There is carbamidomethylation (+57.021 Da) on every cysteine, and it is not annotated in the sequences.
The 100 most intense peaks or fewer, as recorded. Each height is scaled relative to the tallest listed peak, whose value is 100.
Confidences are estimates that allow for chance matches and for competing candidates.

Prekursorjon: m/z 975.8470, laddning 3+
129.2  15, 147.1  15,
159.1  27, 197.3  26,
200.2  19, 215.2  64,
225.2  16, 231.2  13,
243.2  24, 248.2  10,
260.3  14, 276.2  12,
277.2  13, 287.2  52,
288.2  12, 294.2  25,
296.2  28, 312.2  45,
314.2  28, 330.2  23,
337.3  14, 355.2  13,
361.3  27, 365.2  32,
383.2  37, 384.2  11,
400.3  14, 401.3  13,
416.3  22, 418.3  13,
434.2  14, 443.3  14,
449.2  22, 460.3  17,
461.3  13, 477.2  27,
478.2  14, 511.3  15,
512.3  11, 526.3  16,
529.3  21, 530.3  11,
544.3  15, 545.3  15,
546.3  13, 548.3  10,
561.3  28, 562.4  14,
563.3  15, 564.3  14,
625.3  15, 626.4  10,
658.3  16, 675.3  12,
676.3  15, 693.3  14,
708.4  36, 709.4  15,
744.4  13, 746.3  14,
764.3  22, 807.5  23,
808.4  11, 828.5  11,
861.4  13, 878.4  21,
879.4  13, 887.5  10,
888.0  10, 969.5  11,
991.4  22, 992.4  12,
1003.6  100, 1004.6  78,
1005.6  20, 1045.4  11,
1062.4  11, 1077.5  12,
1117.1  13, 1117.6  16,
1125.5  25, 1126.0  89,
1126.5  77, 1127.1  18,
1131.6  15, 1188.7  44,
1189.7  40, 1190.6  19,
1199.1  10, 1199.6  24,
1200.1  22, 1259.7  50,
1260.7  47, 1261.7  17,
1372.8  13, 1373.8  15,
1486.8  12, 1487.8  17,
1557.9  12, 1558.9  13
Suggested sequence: EISAQFPSEYSEANLAGKPVVFTVTLK
Est. probability: 99%
Error: +0.7 ppm
Backbone bonds with an ion: 19 of 26
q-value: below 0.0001
Protein's organism: Trichodesmium erythraeum
Order not fixed by the main ion series: E1-S3, A4-Q5, S8-Y10, S11-E12, P19-V20
Fragment ions:
1003.6 → y9
1126.0 → y21^2+
1004.6 → y9 isotope
215.2 → a2
1259.7 → y12
1260.7 → y12 isotope
312.2 → b3-H2O
1188.7 → y11
1189.7 → y11 isotope
383.2 → b4-H2O
708.4 → y6
561.3 → y5
361.3 → y3
243.2 → b2 or y2-NH3
330.2 → b3
807.5 → y7
529.3 → b5
460.3 → y4
658.3 → b6-H2O
709.4 → y6 isotope
511.3 → b5-H2O
676.3 → b6
1131.6 → y10
147.1 → y1
544.3 → y5-NH3
260.3 → y2
562.4 → y5 isotope
1558.9 → y15 isotope
744.4 → y14^2+
1372.8 → y13
1557.9 → y15
1486.8 → y14
1077.5 → y20^2+
384.2 → b4-H2O isotope
808.4 → y7 isotope
887.5 → y17^2+
1199.1 → y22^2+

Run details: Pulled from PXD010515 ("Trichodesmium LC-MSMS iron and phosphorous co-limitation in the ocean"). Derived from Trichodesmium erythraeum IMS101. Conditions of this sample: strain: IMS101. Proteolysis: trypsin. Instrument | Orbitrap Fusion. Expect fragment mass errors of up to 0.5 m/z.